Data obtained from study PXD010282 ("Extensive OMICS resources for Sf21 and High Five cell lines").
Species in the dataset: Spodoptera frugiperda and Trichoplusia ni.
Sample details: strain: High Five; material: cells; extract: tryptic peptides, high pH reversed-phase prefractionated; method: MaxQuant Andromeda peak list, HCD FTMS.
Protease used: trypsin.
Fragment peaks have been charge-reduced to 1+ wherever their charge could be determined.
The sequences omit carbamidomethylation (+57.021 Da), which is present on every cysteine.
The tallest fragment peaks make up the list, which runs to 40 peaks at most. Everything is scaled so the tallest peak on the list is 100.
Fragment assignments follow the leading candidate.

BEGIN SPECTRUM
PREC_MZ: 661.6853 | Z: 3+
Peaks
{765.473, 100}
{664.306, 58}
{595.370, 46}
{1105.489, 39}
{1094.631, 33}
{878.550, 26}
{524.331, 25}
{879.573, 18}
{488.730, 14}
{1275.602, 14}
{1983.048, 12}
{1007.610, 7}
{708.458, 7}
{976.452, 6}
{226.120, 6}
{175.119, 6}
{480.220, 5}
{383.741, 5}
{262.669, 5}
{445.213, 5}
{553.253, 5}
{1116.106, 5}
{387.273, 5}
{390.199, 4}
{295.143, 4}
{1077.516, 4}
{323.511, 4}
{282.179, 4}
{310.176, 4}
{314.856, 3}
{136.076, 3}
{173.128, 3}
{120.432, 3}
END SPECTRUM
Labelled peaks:
ion	m/z
Y immonium	136.076
y1	175.119
int. PQ	226.120
y4^2+	262.669
y3	387.273
b8^2+	445.213
b9-NH3^2+	480.220
b9^2+	488.730
y4	524.331
b10^2+	553.253
y5	595.370
b6	664.306
y6	708.458
y7	765.473
y8	878.550
b9	976.452
y9	1007.610
y10	1094.631
b10	1105.489
b12	1275.602
prec	1983.048
Plausible peptides:
- AGSRYEPQSELGIAHVIR, probability 99%
Mods: none | Theoretical neutral mass: 1982.0334 Da | Precursor mass error: +0.4 ppm | Matched intensity: 87% | Backbone bonds with an ion: 10 of 17 | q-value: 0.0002 | Protein match: Cytochrome b-c1 complex subunit 2, mitochondrial-like (LOC113496410, A0A7E5VSY1) | Position in protein: 61-78 | Species: Trichoplusia ni | Measured neutral mass: 1982.034 Da